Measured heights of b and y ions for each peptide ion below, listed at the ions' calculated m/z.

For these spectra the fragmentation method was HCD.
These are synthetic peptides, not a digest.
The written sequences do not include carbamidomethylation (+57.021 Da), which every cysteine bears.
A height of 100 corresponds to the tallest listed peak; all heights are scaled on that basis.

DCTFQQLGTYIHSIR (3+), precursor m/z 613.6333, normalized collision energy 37
-----
1. m/z=1187.653, I=18.0 (y10+)
2. m/z=1059.595, I=40.0 (y9+)
3. m/z=946.510, I=100.0 (y8+)
4. m/z=889.489, I=20.0 (y7+)
5. m/z=788.441, I=33.0 (y6+)
6. m/z=625.378, I=42.0 (y5+)
7. m/z=594.330, I=5.0 (y10++)
8. m/z=530.301, I=10.0 (y9++)
9. m/z=512.294, I=80.0 (y4+)
10. m/z=473.759, I=19.0 (y8++)
11. m/z=445.248, I=6.0 (y7++)
12. m/z=394.724, I=7.0 (y6++)
13. m/z=377.113, I=17.0 (b3+)
14. m/z=375.235, I=41.0 (y3+)
15. m/z=313.193, I=6.0 (y5++)
16. m/z=288.203, I=12.0 (y2+)
17. m/z=276.065, I=37.0 (b2+)
18. m/z=256.651, I=19.0 (y4++)
19. m/z=175.119, I=69.0 (y1+)
-----

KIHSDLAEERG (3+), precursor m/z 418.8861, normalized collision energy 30
-----
1. m/z=876.406, I=5.0 (y8+)
2. m/z=789.374, I=6.0 (y7+)
3. m/z=694.388, I=7.0 (b6+)
4. m/z=674.347, I=20.0 (y6+)
5. m/z=581.304, I=56.0 (b5+)
6. m/z=561.263, I=99.0 (y5+)
7. m/z=507.236, I=6.0 (y9++)
8. m/z=490.226, I=100.0 (y4+)
9. m/z=383.216, I=3.0 (b7++)
10. m/z=379.245, I=8.0 (b3+)
11. m/z=361.183, I=55.0 (y3+)
12. m/z=347.698, I=17.0 (b6++)
13. m/z=291.156, I=32.0 (b5++)
14. m/z=281.135, I=4.0 (y5++)
15. m/z=233.642, I=2.0 (b4++)
16. m/z=232.140, I=10.0 (y2+)
-----

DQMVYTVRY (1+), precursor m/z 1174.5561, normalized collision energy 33
-----
1. m/z=1059.529, I=100.0 (y8+)
2. m/z=993.482, I=13.0 (b8+)
3. m/z=701.362, I=7.0 (y5+)
4. m/z=637.265, I=5.0 (b5+)
5. m/z=538.298, I=6.0 (y4+)
6. m/z=474.202, I=30.0 (b4+)
7. m/z=437.251, I=6.0 (y3+)
8. m/z=375.133, I=51.0 (b3+)
9. m/z=338.182, I=4.0 (y2+)
10. m/z=244.093, I=43.0 (b2+)
-----

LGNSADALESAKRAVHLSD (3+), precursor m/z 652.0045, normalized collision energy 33
-----
1. m/z=1511.781, I=3.0 (y14+)
2. m/z=1396.754, I=3.0 (y13+)
3. m/z=1325.717, I=7.0 (y12+)
4. m/z=1313.681, I=2.0 (b13+)
5. m/z=1212.633, I=19.0 (y11+)
6. m/z=1083.591, I=19.0 (y10+)
7. m/z=996.559, I=5.0 (y9+)
8. m/z=925.521, I=7.0 (y8+)
9. m/z=920.961, I=100.0 (y18++)
10. m/z=892.450, I=38.0 (y17++)
11. m/z=871.416, I=4.0 (b9+)
12. m/z=835.429, I=59.0 (y16++)
13. m/z=810.926, I=20.0 (b16++)
14. m/z=797.426, I=16.0 (y7+)
15. m/z=791.913, I=63.0 (y15++)
16. m/z=756.394, I=71.0 (y14++)
17. m/z=698.881, I=48.0 (y13++)
18. m/z=663.362, I=23.0 (y12++)
19. m/z=641.325, I=3.0 (y6+)
20. m/z=606.820, I=14.0 (y11++)
21. m/z=570.288, I=6.0 (y5+)
22. m/z=558.252, I=2.0 (b6+)
23. m/z=542.299, I=11.0 (y10++)
24. m/z=498.783, I=2.0 (y9++)
25. m/z=471.220, I=34.0 (y4+)
26. m/z=443.225, I=3.0 (b5+)
27. m/z=399.217, I=1.0 (y7++)
28. m/z=372.188, I=9.0 (b4+)
29. m/z=334.161, I=5.0 (y3+)
30. m/z=285.156, I=22.0 (b3+)
31. m/z=221.077, I=12.0 (y2+)
32. m/z=171.113, I=41.0 (b2+)
33. m/z=134.045, I=7.0 (y1+)
-----

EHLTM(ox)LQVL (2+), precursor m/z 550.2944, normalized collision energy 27
-----
1. m/z=968.487, I=22.0 (b8+)
2. m/z=869.419, I=100.0 (b7+)
3. m/z=741.360, I=38.0 (b6+)
4. m/z=628.276, I=45.0 (b5+)
5. m/z=484.747, I=16.0 (b8++)
6. m/z=481.241, I=5.0 (b4+)
7. m/z=435.213, I=65.0 (b7++)
8. m/z=380.193, I=16.0 (b3+)
9. m/z=371.184, I=25.0 (b6++)
10. m/z=359.229, I=3.0 (y3+)
11. m/z=314.642, I=8.0 (b5++)
12. m/z=267.109, I=4.0 (b2+)
13. m/z=231.170, I=46.0 (y2+)
14. m/z=132.102, I=19.0 (y1+)
-----

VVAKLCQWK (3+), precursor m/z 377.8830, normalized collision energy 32
-----
1. m/z=933.497, I=13.0 (y7+)
2. m/z=862.460, I=22.0 (y6+)
3. m/z=734.365, I=100.0 (y5+)
4. m/z=621.281, I=57.0 (y4+)
5. m/z=516.787, I=7.0 (y8++)
6. m/z=467.252, I=38.0 (y7++)
7. m/z=461.251, I=15.0 (y3+)
8. m/z=431.734, I=45.0 (y6++)
9. m/z=333.192, I=43.0 (y2+)
10. m/z=270.181, I=8.0 (b3+)
11. m/z=199.144, I=11.0 (b2+)
12. m/z=147.113, I=23.0 (y1+)
-----

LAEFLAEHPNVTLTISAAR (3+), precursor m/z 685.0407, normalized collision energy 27
-----
1. m/z=1322.674, I=1.0 (b12+)
2. m/z=1279.712, I=3.0 (y12+)
3. m/z=1221.626, I=2.0 (b11+)
4. m/z=1142.653, I=31.0 (y11+)
5. m/z=1122.558, I=1.0 (b10+)
6. m/z=1045.600, I=2.0 (y10+)
7. m/z=970.515, I=46.0 (y18++)
8. m/z=934.997, I=100.0 (y17++)
9. m/z=931.557, I=2.0 (y9+)
10. m/z=911.462, I=3.0 (b8+)
11. m/z=870.476, I=65.0 (y16++)
12. m/z=832.489, I=11.0 (y8+)
13. m/z=796.941, I=52.0 (y15++)
14. m/z=740.399, I=47.0 (y14++)
15. m/z=731.441, I=9.0 (y7+)
16. m/z=704.881, I=8.0 (y13++)
17. m/z=661.841, I=3.0 (b12++)
18. m/z=645.361, I=2.0 (b6+)
19. m/z=640.359, I=15.0 (y12++)
20. m/z=618.357, I=22.0 (y6+)
21. m/z=611.317, I=1.0 (b11++)
22. m/z=574.324, I=4.0 (b5+)
23. m/z=571.830, I=7.0 (y11++)
24. m/z=517.309, I=12.0 (y5+)
25. m/z=461.239, I=10.0 (b4+)
26. m/z=404.225, I=16.0 (y4+)
27. m/z=317.193, I=4.0 (y3+)
28. m/z=314.171, I=22.0 (b3+)
29. m/z=185.128, I=49.0 (b2+)
30. m/z=175.119, I=2.0 (y1+)
-----

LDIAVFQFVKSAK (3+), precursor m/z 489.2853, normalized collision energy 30
-----
1. m/z=1124.646, I=14.0 (y10+)
2. m/z=1053.609, I=17.0 (y9+)
3. m/z=954.541, I=68.0 (y8+)
4. m/z=807.472, I=40.0 (y7+)
5. m/z=679.414, I=51.0 (y6+)
6. m/z=676.882, I=38.0 (y12++)
7. m/z=660.372, I=3.0 (b12++)
8. m/z=619.369, I=53.0 (y11++)
9. m/z=562.827, I=100.0 (y10++)
10. m/z=532.345, I=28.0 (y5+)
11. m/z=527.308, I=69.0 (y9++)
12. m/z=512.308, I=5.0 (b5+)
13. m/z=477.774, I=78.0 (y8++)
14. m/z=433.277, I=26.0 (y4+)
15. m/z=413.239, I=9.0 (b4+)
16. m/z=404.240, I=15.0 (y7++)
17. m/z=342.202, I=15.0 (b3+)
18. m/z=340.211, I=3.0 (y6++)
19. m/z=305.182, I=25.0 (y3+)
20. m/z=229.118, I=93.0 (b2+)
21. m/z=218.150, I=9.0 (y2+)
22. m/z=147.113, I=26.0 (y1+)
-----

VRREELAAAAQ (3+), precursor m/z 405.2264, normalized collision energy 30
-----
1. m/z=996.559, I=1.0 (b9+)
2. m/z=925.521, I=2.0 (b8+)
3. m/z=544.309, I=2.0 (y6+)
4. m/z=534.301, I=35.0 (b10++)
5. m/z=498.783, I=100.0 (b9++)
6. m/z=463.264, I=73.0 (b8++)
7. m/z=427.746, I=21.0 (b7++)
8. m/z=392.227, I=4.0 (b6++)
9. m/z=335.685, I=6.0 (b5++)
10. m/z=271.164, I=2.0 (b4++)
11. m/z=218.114, I=5.0 (y2+)
12. m/z=147.076, I=33.0 (y1+)
-----

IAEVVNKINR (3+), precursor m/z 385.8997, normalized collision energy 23
-----
1. m/z=842.521, I=2.0 (y7+)
2. m/z=743.452, I=6.0 (y6+)
3. m/z=644.384, I=7.0 (y5+)
4. m/z=530.341, I=2.0 (y4+)
5. m/z=521.804, I=100.0 (y9++)
6. m/z=486.285, I=48.0 (y8++)
7. m/z=421.764, I=12.0 (y7++)
8. m/z=413.239, I=1.0 (b4+)
9. m/z=402.246, I=4.0 (y3+)
10. m/z=372.230, I=7.0 (y6++)
11. m/z=322.696, I=3.0 (y5++)
12. m/z=289.162, I=2.0 (y2+)
13. m/z=185.128, I=10.0 (b2+)
14. m/z=175.119, I=2.0 (y1+)
-----

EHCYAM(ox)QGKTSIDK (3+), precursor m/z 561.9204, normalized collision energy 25
-----
1. m/z=1094.551, I=1.0 (y10+)
2. m/z=1023.514, I=1.0 (y9+)
3. m/z=936.334, I=1.0 (b7+)
4. m/z=876.479, I=4.0 (y8+)
5. m/z=808.275, I=3.0 (b6+)
6. m/z=777.856, I=1.0 (y13++)
7. m/z=769.324, I=14.0 (b13++)
8. m/z=748.420, I=8.0 (y7+)
9. m/z=711.811, I=2.0 (b12++)
10. m/z=709.326, I=100.0 (y12++)
11. m/z=691.398, I=2.0 (y6+)
12. m/z=661.240, I=4.0 (b5+)
13. m/z=655.269, I=2.0 (b11++)
14. m/z=629.311, I=30.0 (y11++)
15. m/z=590.203, I=2.0 (b4+)
16. m/z=563.304, I=8.0 (y5+)
17. m/z=547.779, I=14.0 (y10++)
18. m/z=512.261, I=5.0 (y9++)
19. m/z=462.256, I=2.0 (y4+)
20. m/z=438.743, I=2.0 (y8++)
21. m/z=427.139, I=7.0 (b3+)
22. m/z=404.641, I=2.0 (b6++)
23. m/z=374.714, I=2.0 (y7++)
24. m/z=331.124, I=1.0 (b5++)
25. m/z=267.109, I=32.0 (b2+)
26. m/z=262.140, I=9.0 (y2+)
27. m/z=147.113, I=14.0 (y1+)
-----

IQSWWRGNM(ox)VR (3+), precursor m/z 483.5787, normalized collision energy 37
-----
1. m/z=668.322, I=34.3 (y10++)
2. m/z=604.293, I=60.0 (y9++)
3. m/z=592.287, I=17.1 (y5+)
4. m/z=560.777, I=11.4 (y8++)
5. m/z=467.737, I=14.3 (y7++)
6. m/z=374.698, I=2.9 (y6++)
7. m/z=329.182, I=5.7 (b3+)
8. m/z=274.187, I=17.1 (y2+)
9. m/z=242.150, I=25.7 (b2+)
10. m/z=175.119, I=100.0 (y1+)
-----

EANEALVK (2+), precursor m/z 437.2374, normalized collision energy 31
-----
1. m/z=744.425, I=22.0 (y7+)
2. m/z=673.388, I=56.0 (y6+)
3. m/z=559.345, I=35.0 (y5+)
4. m/z=430.302, I=76.0 (y4+)
5. m/z=359.265, I=53.0 (y3+)
6. m/z=315.130, I=40.0 (b3+)
7. m/z=246.181, I=89.0 (y2+)
8. m/z=201.087, I=40.0 (b2+)
9. m/z=147.113, I=100.0 (y1+)
-----